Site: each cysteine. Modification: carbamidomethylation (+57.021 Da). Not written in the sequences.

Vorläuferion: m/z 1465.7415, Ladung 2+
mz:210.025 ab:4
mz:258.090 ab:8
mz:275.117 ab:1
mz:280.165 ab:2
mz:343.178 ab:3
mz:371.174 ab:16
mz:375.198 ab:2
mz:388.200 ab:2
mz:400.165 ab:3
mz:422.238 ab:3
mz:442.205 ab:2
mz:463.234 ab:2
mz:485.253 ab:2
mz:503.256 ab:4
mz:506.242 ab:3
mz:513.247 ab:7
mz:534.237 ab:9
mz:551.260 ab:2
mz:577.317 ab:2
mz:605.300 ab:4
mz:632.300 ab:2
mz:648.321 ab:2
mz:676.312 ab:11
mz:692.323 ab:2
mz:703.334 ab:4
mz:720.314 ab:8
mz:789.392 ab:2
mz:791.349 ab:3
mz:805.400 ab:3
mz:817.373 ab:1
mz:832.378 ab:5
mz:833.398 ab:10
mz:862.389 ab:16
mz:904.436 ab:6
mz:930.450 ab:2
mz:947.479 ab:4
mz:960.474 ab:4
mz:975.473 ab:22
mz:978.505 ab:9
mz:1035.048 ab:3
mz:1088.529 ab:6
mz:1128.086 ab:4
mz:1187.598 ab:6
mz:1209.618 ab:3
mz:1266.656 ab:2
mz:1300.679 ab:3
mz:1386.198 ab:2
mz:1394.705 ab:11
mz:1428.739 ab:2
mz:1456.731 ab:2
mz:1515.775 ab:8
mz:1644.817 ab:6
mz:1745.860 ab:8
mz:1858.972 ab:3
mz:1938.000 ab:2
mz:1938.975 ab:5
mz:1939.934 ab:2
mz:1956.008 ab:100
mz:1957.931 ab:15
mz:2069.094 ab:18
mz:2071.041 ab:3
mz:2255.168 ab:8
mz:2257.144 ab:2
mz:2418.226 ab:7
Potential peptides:
* AAPCIYWLPLTESQIVQKEAEQAER	99%
Modifications: only the fixed ones; Theoretical neutral mass: 2929.4644 Da; Precursor error: +1.4 ppm; Protein: Apoptotic chromatin condensation inducer in the nucleus (Acin1, Q9JIX8); Location: 1219-1243; Order not shown by the fragments: P3-C4, P9-L10, A23-R25
Peak assignments: 1956.01: y17, 975.47: b8, 2069.09: y18, 862.39: b7, 371.17: int(PCI), 1394.71: y23^2+, 676.31: b6, 833.40: int(PCIYWL), 534.24: int(PCIY), 978.51: y17^2+, 2255.17: y19, 258.09: int(PC), 1515.78: y13, 720.31: int(PCIYW), 1745.86: y15, 513.25: b5, 2418.23: y20, 1088.53: y9, 1187.60: y10, 1644.82: y14, 832.38: y7, 1938.98: y17-NH3, 703.33: y6, 947.48: a8, 960.47: y8, 1128.09: y19^2+, 503.26: y4, 1300.68: y11, 1209.62: y20^2+, 1035.05: y18^2+, 400.17: b4, 1938.00: y17-H2O, 442.21: int(APCI), 632.30: y5, 648.32: a6, 485.25: y4-H2O, 1428.74: y12, 463.23: int(IYW), 375.20: y3, 1386.20: y23-NH3^2+, 1456.73: parent-H2O^2+

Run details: Organism of origin: Mus musculus. Sample details: strain: E14TG2a embryonic stem cells; material: nuclear extract; genotype: 3xHA-E2F6 expressing; treatment: anti-HA immunoprecipitation. Note that the instrument was Q Exactive Plus.